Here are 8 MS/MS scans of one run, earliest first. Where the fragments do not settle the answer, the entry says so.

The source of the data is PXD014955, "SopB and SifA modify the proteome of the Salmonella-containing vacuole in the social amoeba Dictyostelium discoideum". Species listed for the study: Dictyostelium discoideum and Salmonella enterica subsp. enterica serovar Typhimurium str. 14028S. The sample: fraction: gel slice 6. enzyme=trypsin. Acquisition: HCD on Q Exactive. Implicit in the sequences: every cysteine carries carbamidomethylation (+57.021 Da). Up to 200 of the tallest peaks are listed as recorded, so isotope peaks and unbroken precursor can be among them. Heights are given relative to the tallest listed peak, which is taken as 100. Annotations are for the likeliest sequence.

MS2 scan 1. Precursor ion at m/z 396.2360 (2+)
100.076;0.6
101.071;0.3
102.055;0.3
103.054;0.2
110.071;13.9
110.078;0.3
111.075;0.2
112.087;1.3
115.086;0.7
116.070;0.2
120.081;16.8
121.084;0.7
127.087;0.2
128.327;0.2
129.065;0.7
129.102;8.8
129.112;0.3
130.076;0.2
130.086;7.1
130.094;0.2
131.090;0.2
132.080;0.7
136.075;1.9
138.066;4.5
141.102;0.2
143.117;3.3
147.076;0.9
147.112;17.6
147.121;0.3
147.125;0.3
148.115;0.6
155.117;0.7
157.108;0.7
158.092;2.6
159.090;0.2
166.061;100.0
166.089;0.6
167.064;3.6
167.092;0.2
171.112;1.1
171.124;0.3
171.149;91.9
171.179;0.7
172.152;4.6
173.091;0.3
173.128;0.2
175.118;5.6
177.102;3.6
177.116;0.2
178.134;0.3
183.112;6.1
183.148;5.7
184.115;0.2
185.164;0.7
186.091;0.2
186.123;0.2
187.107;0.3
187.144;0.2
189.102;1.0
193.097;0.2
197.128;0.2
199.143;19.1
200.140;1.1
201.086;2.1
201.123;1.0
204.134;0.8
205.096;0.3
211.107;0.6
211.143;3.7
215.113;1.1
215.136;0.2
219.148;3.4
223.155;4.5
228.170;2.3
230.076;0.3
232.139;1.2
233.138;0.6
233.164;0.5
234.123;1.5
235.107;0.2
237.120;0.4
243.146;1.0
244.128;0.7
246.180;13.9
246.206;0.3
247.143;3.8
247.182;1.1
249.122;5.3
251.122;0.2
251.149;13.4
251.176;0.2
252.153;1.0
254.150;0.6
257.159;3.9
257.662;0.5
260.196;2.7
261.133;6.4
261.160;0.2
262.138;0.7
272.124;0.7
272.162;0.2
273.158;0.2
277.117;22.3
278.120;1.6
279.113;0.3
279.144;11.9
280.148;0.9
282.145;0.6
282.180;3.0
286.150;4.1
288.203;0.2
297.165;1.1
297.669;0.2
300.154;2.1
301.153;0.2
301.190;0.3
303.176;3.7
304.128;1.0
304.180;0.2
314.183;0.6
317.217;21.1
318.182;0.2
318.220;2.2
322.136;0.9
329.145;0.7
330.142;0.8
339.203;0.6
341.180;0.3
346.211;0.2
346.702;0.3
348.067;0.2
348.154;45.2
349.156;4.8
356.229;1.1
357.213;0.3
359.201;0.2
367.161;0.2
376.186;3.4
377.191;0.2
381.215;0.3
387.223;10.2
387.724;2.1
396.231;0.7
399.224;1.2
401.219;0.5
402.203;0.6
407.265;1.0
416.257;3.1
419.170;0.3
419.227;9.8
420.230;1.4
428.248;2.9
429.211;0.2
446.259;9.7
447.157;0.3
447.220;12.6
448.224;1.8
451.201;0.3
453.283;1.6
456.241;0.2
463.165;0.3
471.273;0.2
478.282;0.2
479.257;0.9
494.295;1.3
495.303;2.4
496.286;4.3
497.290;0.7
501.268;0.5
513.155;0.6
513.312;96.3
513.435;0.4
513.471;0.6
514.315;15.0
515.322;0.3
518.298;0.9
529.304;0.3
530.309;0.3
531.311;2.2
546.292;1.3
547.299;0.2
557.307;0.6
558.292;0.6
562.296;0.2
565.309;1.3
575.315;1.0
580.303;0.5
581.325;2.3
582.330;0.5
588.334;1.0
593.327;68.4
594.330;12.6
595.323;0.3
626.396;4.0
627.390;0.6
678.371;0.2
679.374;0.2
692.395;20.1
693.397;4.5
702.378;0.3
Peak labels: 102.06: imm(E); 120.08: imm(F); 121.08: imm(F) iso1; 129.10: y1-H2O; 130.09: y1-NH3; 131.09: y1-NH3 iso1; 147.11: y1; 148.12: y1 iso1; 171.15: a2; 172.15: a2 iso1; 199.14: b2; 228.17: y2-H2O; 246.18: y2; 247.18: y2 iso1; 282.15: internal EAV-H2O; 297.17: y5 2+; 297.67: y5 2+ iso1; 300.15: internal EAV; 317.22: y3; 318.22: y3 iso1; 330.14: internal FEA-H2O; 346.21: b3; 346.70: y6 2+; 348.15: internal FEA; 349.16: internal FEA iso1; 376.19: internal VFE; 377.19: internal VFE iso1; 428.25: y4-H2O; 446.26: y4; 447.22: internal VFEA; 448.22: internal VFEA iso1; 518.30: a5; 546.29: b5; 547.30: b5 iso1; 575.32: y5-H2O; 593.33: y5; 594.33: y5 iso1; 692.40: y6; 693.40: y6 iso1
Candidate: VVFEAVK
Match confidence: 0.98
Chemical formula: C38H62N8O10 | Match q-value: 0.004 | Source protein: Guanine nucleotide-binding protein alpha-2 subunit (gpaB, P16051) | Location: 336-342 | Protein's organism: Dictyostelium discoideum | Precursor neutral mass: 790.457 Da

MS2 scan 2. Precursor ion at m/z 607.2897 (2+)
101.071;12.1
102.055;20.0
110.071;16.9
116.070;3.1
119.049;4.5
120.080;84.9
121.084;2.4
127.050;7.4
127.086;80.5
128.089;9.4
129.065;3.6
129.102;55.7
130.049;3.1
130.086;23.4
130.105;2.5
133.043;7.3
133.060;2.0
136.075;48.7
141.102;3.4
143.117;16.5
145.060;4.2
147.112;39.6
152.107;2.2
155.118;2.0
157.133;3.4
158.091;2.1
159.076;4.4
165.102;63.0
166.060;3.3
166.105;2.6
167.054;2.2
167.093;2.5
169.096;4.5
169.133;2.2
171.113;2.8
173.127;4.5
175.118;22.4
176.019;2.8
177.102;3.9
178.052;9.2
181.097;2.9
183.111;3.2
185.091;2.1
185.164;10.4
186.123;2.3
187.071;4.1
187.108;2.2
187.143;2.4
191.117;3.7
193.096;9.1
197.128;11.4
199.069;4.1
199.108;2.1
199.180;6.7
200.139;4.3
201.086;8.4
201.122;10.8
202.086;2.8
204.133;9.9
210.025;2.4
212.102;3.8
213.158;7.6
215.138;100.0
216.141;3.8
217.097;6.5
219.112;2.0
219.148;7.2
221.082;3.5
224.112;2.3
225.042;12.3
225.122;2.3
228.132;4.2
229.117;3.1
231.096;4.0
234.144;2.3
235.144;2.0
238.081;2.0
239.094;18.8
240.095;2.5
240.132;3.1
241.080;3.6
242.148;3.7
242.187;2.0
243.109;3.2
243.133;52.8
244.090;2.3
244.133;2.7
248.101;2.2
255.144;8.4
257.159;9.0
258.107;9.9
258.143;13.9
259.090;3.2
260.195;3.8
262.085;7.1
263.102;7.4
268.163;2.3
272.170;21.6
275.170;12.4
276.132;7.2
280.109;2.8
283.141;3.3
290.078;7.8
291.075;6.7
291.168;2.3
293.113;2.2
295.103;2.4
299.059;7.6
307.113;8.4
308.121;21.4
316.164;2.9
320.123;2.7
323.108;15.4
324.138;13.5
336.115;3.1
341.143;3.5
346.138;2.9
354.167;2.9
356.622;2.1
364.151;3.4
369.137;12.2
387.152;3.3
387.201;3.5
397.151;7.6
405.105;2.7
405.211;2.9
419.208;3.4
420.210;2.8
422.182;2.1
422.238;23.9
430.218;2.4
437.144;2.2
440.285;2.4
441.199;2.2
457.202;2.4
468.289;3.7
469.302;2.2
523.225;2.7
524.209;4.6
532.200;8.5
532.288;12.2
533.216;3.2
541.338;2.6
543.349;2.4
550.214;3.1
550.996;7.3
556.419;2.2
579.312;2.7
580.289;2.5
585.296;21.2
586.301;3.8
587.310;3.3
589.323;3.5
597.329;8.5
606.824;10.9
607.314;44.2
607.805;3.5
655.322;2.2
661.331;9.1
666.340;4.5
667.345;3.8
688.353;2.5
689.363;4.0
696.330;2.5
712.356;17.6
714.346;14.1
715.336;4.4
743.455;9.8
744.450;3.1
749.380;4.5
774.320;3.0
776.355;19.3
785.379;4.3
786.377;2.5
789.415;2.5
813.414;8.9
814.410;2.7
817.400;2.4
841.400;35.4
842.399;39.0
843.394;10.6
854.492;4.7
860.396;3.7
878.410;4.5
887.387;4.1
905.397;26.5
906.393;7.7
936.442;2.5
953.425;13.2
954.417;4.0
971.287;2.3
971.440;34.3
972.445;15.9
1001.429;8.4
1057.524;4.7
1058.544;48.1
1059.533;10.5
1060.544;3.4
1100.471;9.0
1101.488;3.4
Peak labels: 101.07: imm(Q); 102.06: imm(E); 120.08: imm(F); 121.08: imm(F) iso1; 129.10: y1-H2O; 130.09: y1-NH3; 130.11: y1-H2O iso1; 136.08: imm(Y); 147.11: y1; 215.14: a2; 216.14: a2 iso1; 225.12: b2-H2O; 240.10: internal EGA-H2O; 243.13: b2; 244.13: b2 iso1; 257.16: y2-H2O; 258.11: internal EGA; 258.14: y2-NH3; 275.17: y2; 346.14: internal AEY-H2O; 354.17: b3-H2O; 364.15: internal AEY; 387.15: internal EEGA; 405.21: y3-NH3; 422.24: y3; 585.30: y4; 586.30: y4 iso1; 696.33: y5-H2O; 714.35: y5; 774.32: b7-H2O; 785.38: y6; 786.38: y6 iso1; 842.40: y7; 953.43: y8-H2O; 954.42: y8-NH3; 971.44: y8; 972.45: y8 iso1
Candidate: LEEGAEYFQK
Match confidence: 0.99
Chemical formula: C55H80N12O19 | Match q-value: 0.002 | Source protein: Uncharacterized protein (DDB_G0268116, Q55FH3) | Location: 141-150 | Protein's organism: Dictyostelium discoideum | Precursor neutral mass: 1212.565 Da

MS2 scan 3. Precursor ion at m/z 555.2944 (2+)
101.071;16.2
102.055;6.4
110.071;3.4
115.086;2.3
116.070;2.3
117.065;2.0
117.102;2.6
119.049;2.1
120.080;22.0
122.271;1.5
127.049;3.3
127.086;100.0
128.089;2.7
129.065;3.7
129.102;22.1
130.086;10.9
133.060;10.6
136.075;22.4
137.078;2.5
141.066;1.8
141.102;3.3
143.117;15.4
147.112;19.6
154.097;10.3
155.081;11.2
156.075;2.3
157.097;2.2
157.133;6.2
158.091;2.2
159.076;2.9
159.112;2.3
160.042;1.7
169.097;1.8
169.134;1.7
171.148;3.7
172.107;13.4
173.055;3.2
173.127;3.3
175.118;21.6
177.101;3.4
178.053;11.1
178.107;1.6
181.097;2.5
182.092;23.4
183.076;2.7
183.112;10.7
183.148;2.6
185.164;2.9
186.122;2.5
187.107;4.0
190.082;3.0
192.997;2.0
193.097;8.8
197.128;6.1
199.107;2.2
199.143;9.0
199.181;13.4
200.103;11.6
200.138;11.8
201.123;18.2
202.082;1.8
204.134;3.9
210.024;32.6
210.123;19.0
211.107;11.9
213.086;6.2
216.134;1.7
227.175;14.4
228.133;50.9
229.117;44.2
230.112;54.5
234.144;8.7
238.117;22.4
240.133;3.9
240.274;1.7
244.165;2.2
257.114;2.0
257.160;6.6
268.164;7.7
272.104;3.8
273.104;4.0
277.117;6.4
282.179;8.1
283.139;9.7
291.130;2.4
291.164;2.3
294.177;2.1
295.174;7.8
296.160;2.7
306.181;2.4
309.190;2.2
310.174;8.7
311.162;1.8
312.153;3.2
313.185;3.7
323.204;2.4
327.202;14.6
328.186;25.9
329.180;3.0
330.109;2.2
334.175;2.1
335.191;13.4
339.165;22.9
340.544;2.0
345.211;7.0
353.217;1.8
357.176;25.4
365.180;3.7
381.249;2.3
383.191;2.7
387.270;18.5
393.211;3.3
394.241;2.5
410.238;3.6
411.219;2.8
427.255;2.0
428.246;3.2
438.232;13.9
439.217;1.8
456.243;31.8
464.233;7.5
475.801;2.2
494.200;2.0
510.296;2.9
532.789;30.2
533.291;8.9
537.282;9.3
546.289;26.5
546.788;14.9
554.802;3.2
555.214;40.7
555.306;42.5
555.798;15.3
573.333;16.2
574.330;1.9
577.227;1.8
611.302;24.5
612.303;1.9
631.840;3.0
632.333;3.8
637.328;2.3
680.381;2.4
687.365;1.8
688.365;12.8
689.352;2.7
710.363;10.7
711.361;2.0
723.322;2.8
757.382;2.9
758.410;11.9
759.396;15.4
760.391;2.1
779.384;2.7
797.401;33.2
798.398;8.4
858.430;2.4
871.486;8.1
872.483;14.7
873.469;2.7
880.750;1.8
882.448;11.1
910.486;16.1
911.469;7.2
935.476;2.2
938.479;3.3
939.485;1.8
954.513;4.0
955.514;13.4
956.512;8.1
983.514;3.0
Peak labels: 101.07: a1; 102.06: imm(E); 120.08: imm(F); 129.10: y1-H2O; 130.09: y1-NH3; 147.11: y1; 172.11: a2; 182.09: b2-H2O; 183.08: b2-NH3; 200.10: b2; 216.13: y2-H2O; 234.14: y2; 295.17: b3-H2O; 296.16: b3-NH3; 313.19: b3; 334.18: internal SVF; 335.19: y3; 383.19: b4-NH3; 464.23: y4; 546.29: parent-H2O 2+; 546.79: parent-H2O 2+ iso1; 611.30: y5; 612.30: y5 iso1; 710.36: y6; 711.36: y6 iso1; 757.38: b7-H2O; 779.38: y7-H2O; 797.40: y7; 798.40: y7 iso1; 858.43: b8-H2O; 910.49: y8
Candidate: QAISVFETSK
Match confidence: 0.99
Chemical formula: C49H80N12O17 | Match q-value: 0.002 | Source protein: Uncharacterized protein (DDB_G0270470, Q55EC2) | Location: 236-245 | Protein's organism: Dictyostelium discoideum | Precursor neutral mass: 1108.574 Da

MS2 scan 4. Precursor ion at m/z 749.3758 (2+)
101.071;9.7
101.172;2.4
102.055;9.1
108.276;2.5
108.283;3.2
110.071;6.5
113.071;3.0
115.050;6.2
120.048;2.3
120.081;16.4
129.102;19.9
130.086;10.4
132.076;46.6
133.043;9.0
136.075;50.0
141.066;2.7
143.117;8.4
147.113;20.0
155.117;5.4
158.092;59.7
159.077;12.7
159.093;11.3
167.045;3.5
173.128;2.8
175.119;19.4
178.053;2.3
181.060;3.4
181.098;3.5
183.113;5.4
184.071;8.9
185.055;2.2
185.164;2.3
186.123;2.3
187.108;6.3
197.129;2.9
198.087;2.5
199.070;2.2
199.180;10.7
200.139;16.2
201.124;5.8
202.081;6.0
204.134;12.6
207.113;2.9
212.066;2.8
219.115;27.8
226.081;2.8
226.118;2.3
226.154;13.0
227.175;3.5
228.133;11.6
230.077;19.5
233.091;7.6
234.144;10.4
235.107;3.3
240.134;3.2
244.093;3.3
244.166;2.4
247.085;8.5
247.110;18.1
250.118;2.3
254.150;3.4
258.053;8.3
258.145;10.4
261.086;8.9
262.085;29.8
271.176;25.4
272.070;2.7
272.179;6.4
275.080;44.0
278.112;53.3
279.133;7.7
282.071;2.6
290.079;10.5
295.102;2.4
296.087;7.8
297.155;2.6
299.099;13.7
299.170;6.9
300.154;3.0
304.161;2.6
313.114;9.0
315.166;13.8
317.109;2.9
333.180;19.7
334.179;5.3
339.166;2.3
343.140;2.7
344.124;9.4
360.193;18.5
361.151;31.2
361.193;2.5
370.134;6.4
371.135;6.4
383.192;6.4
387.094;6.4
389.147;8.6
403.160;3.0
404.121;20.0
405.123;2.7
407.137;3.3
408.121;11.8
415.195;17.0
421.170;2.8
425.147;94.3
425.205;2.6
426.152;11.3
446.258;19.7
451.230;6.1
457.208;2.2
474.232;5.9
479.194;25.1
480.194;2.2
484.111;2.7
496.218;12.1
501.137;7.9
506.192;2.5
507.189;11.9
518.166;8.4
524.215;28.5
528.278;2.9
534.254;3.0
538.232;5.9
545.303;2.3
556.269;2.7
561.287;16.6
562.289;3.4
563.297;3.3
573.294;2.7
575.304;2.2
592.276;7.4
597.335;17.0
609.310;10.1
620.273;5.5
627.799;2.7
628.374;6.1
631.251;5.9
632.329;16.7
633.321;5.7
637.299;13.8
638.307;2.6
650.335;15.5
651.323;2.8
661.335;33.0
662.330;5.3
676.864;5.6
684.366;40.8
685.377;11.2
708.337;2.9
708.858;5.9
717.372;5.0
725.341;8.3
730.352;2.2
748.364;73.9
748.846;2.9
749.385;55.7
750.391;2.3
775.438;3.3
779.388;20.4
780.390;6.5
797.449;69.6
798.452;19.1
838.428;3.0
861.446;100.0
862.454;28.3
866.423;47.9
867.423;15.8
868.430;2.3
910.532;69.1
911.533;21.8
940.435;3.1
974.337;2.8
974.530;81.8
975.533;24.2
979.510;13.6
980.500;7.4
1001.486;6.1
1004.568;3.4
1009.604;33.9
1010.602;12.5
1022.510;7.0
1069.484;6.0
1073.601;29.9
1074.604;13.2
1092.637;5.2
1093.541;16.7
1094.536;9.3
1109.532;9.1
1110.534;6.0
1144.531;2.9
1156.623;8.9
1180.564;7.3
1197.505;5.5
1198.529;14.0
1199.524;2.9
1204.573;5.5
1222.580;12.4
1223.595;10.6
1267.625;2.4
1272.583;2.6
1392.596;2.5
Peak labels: 102.06: imm(E); 136.08: imm(Y); 158.09: y1-NH3; 159.09: y1-NH3 iso1; 175.12: y1; 250.12: a2; 261.09: b2-NH3; 278.11: b2; 304.16: y2; 360.19: internal M[Oxidation]VI; 361.15: b3-CH4SO; 361.19: internal M[Oxidation]VI iso1; 407.14: b3-H2O; 408.12: b3-NH3; 425.15: b3; 426.15: b3 iso1; 496.22: a4; 507.19: b4-NH3; 524.22: b4; 597.34: y5-CH4SO; 620.27: b5-NH3; 637.30: b5; 638.31: b5 iso1; 661.34: y5; 684.37: y6-CH4SO; 717.37: parent-CH4SO 2+; 730.35: y6-H2O; 797.45: y7-CH4SO; 798.45: y7-CH4SO iso1; 861.45: y7; 862.45: y7 iso1; 910.53: y8-CH4SO; 911.53: y8-CH4SO iso1; 974.53: y8; 975.53: y8 iso1; 1009.60: y9-CH4SO; 1010.60: y9-CH4SO iso1; 1073.60: y9; 1074.60: y9 iso1
Candidate: YNM[Oxidation]VIISPM[Oxidation]LER
Match confidence: 0.80
Precursor neutral mass: 1496.737 Da

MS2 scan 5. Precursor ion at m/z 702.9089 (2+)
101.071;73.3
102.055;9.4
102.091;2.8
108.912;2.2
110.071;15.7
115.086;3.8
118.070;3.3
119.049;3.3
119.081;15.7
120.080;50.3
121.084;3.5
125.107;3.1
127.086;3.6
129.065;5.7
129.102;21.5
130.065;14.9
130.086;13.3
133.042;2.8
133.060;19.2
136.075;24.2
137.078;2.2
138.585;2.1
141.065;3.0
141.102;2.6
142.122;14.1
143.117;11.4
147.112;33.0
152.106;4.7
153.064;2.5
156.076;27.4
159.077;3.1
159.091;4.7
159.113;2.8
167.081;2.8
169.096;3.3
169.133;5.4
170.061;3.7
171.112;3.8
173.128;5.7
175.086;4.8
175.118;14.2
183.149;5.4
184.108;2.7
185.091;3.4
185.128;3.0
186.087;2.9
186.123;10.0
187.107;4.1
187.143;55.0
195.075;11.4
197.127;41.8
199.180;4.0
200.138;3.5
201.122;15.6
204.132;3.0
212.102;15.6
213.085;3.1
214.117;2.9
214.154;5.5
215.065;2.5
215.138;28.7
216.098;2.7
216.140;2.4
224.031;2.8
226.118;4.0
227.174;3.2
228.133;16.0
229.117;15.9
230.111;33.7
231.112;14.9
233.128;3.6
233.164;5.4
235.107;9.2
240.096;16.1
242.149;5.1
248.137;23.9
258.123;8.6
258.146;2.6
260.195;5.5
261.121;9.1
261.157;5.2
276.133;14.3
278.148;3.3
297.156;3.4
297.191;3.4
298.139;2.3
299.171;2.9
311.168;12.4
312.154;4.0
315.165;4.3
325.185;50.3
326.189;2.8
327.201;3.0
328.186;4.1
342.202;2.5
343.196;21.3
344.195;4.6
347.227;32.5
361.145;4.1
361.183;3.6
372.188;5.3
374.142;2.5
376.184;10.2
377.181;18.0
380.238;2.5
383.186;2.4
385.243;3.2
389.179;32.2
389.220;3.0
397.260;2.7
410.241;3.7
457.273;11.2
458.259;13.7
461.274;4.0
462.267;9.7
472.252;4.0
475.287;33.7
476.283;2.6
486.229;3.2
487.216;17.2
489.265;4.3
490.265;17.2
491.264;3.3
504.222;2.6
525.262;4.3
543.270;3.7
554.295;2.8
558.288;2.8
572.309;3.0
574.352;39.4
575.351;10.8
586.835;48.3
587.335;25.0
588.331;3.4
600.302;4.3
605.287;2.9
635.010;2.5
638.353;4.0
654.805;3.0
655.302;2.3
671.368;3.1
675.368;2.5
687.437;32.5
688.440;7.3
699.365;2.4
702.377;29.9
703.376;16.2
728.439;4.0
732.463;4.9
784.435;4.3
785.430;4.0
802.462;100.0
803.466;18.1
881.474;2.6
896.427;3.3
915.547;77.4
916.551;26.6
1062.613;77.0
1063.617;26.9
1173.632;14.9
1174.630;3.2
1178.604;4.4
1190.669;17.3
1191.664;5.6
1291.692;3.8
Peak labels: 101.07: imm(Q); 120.08: imm(F); 121.08: imm(F) iso1; 129.10: y1-H2O; 130.09: y1-NH3; 147.11: y1; 173.13: internal SI-CO; 187.14: a2; 197.13: b2-H2O; 200.14: internal VQ-CO; 201.12: internal SI; 212.10: internal TQ-H2O; 215.14: b2; 216.10: internal QS; 216.14: b2 iso1; 228.13: internal VQ; 229.12: internal ID; 230.11: internal TQ; 233.16: internal FI-CO; 248.14: internal QF-CO; 260.20: y2; 261.16: internal FI; 276.13: internal QF; 297.16: internal VQS-H2O; 315.17: internal VQS; 325.19: b3-H2O; 326.19: b3-H2O iso1; 328.19: internal DIV; 342.20: internal IDI; 343.20: b3; 347.23: y3; 376.18: internal FID; 377.18: internal TQF; 457.27: y4-H2O; 458.26: y4-NH3; 462.27: a4; 472.25: b4-H2O; 475.29: y4; 489.27: internal FIDI; 490.27: b4; 491.26: b4 iso1; 574.35: y5; 575.35: y5 iso1; 586.84: y10-H2O 2+; 587.34: y10-H2O 2+ iso1; 687.44: y6; 688.44: y6 iso1; 802.46: y7; 803.47: y7 iso1; 915.55: y8; 916.55: y8 iso1; 1062.61: y9; 1063.62: y9 iso1; 1190.67: y10; 1191.66: y10 iso1
Candidate: LTQFIDIVQSIK
Match confidence: 0.99
Chemical formula: C65H109N15O19 | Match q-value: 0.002 | Source protein: PCI domain-containing protein 2 homolog (pcid2, Q54PX7) | Location: 309-320 | Protein's organism: Dictyostelium discoideum | Precursor neutral mass: 1403.803 Da

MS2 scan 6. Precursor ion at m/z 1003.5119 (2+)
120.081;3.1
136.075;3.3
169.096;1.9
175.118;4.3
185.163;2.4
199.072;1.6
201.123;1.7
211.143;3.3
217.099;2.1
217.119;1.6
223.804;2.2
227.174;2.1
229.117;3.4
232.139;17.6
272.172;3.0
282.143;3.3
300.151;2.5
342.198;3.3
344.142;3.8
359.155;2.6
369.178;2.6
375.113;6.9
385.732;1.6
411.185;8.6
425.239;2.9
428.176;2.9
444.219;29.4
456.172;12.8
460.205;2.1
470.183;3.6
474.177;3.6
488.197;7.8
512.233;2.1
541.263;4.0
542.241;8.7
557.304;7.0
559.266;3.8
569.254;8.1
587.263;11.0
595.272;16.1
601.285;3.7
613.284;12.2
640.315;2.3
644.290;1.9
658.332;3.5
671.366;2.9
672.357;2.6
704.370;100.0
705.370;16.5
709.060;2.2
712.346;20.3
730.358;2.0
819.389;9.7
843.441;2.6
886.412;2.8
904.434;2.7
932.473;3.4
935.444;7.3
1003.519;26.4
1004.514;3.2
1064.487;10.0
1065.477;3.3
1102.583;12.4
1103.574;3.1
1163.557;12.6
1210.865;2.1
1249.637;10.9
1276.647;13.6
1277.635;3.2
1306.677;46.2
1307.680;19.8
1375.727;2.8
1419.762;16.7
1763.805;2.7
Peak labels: 120.08: imm(F); 175.12: y1; 201.12: internal DL-CO; 227.17: internal LI; 229.12: internal DL; 272.17: y2; 300.15: internal ALD; 342.20: internal DLI; 344.14: internal DDL; 359.16: b4; 375.11: internal GSDD; 456.17: b5-H2O; 474.18: b5; 559.27: a6; 569.25: b6-H2O; 587.26: b6; 704.37: y6; 705.37: y6 iso1; 819.39: y7; 886.41: b9-H2O; 904.43: b9; 932.47: y8; 1102.58: y10; 1249.64: y11; 1306.68: y12; 1307.68: y12 iso1; 1419.76: y13
Candidate: VGSDDLIGFVALDPSTFPR
Match confidence: 0.99
Chemical formula: C91H140N22O29 | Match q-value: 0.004 | Source protein: C2 domain-containing protein (DDB_G0274273, Q86J14) | Location: 186-204 | Protein's organism: Dictyostelium discoideum | Precursor neutral mass: 2005.009 Da

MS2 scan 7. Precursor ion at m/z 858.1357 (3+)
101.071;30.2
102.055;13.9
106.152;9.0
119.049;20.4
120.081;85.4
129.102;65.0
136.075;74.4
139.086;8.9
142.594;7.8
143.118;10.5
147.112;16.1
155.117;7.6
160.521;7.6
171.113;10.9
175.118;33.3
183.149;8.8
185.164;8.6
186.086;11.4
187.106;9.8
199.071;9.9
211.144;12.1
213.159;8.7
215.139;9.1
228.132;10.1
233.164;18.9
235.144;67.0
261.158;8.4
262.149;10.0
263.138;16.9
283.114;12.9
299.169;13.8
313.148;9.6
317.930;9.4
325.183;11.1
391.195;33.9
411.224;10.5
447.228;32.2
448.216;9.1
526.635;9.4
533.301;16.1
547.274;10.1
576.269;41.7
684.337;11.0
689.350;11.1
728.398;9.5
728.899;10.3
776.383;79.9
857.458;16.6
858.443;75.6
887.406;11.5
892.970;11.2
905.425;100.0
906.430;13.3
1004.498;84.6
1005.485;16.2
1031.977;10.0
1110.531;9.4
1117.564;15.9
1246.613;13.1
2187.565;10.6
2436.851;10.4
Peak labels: 101.07: imm(Q); 102.06: imm(E); 136.08: imm(Y); 143.12: internal GI-CO; 171.11: internal GI; 175.12: y1; 185.16: internal IV-CO; 186.09: internal QG; 213.16: internal IV; 215.14: internal LT; 228.13: internal VQ; 235.14: a2; 262.15: y2; 263.14: b2; 299.17: internal QGI; 325.18: internal PGLG; 391.20: b3; 447.23: y4; 448.22: b4; 576.27: y5; 689.35: y6; 776.38: y7; 887.41: y8-H2O; 892.97: y17 2+; 905.43: y8; 906.43: y8 iso1; 1004.50: y9; 1246.61: y11
Candidate: YVQGIVKPGLGLTELVESLENASR
Match confidence: 0.99
Chemical formula: C114H190N30O37 | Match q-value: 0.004 | Source protein: Methionine aminopeptidase 2 (metap2, Q55C21) | Location: 142-165 | Protein's organism: Dictyostelium discoideum | Precursor neutral mass: 2571.385 Da

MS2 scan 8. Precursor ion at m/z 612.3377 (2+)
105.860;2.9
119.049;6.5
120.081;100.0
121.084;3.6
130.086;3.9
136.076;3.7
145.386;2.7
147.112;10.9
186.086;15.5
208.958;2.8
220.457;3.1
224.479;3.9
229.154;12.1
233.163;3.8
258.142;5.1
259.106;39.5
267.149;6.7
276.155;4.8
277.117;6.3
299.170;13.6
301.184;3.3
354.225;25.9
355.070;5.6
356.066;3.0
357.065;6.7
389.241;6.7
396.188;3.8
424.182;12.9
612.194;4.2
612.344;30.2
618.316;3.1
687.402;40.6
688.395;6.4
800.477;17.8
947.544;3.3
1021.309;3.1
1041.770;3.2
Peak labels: 120.08: imm(F); 121.08: imm(F) iso1; 130.09: y1-NH3; 147.11: y1; 186.09: internal GQ; 258.14: y2-H2O; 259.11: b2-H2O; 276.16: y2; 277.12: b2; 299.17: internal LGQ; 389.24: y3; 396.19: a3; 424.18: b3; 687.40: y6; 800.48: y7; 947.54: y8
Candidate: [Acetyl]-SFFLGQILEK
Match confidence: 0.90
Chemical formula: C59H90N12O16 | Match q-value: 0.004 | Source protein: Cullin-associated NEDD8-dissociated protein 1 (cand1, Q86KD1) | Location: 2-11 | Protein's organism: Dictyostelium discoideum | Precursor neutral mass: 1222.661 Da